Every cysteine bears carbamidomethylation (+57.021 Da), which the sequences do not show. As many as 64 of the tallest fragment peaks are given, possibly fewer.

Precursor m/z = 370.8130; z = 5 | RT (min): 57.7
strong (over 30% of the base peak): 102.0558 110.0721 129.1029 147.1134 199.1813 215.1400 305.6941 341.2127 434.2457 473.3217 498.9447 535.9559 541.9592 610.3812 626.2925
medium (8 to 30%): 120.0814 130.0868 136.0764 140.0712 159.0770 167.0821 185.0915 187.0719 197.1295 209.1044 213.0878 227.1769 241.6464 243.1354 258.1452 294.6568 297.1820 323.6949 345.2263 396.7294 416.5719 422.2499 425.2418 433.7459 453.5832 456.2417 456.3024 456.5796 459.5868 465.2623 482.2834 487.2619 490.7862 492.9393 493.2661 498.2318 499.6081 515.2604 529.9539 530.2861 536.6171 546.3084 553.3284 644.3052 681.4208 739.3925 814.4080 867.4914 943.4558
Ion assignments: 147.1134 is y1 +K, 473.3217 is y4 +GRL, 610.3812 is y5 +H, 305.6941 is y5^2+, 681.4208 is y6 +A, 341.2127 is y6^2+, 867.4914 is y8 +GE, 434.2457 is y8^2+, 490.7862 is y9^2+ +L, 422.2499 is y11^3+ +RQ, 465.2623 is y12^3+ +E, 498.9447 is y13^3+ +T, 541.9592 is y14^3+ +E, 227.1769 is b2 +LL, 129.1029 is y1-18, 130.0868 is y1-17, 297.1820 is y5-17^2+, 396.7294 is y7-18^2+, 425.2418 is y8-18^2+, 546.3084 is y10-17^2+, 199.1813 is a2, 159.0770 is GE-28 internal, 187.0719 is GE internal, 209.1044 is AH internal, 215.1400 is LE-28 internal, 243.1354 is LE internal, 515.2604 is TERQ internal, 102.0558 is immonium E, 110.0721 is immonium H
Proposed sequence: LLETERQLGEAHGRLK, probability 0.99
Molecular formula: C79H136N26O25 | Calculated mass: 1849.0170 Da | Error: +6.3 ppm | Intensity explained: 64% | Bonds covered: 10 of 15 | Protein: Early endosome antigen 1 (EEA1, Q15075) | Protein positions: 423-438 | Taxon: Homo sapiens

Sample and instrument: The biological material was derived from Homo sapiens. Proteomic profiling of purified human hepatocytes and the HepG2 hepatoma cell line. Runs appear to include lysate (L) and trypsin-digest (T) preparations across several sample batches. Sample details: method: Q Exactive, LC-MS/MS. Protein digestion was performed with trypsin. Peptide fragmentation: HCD.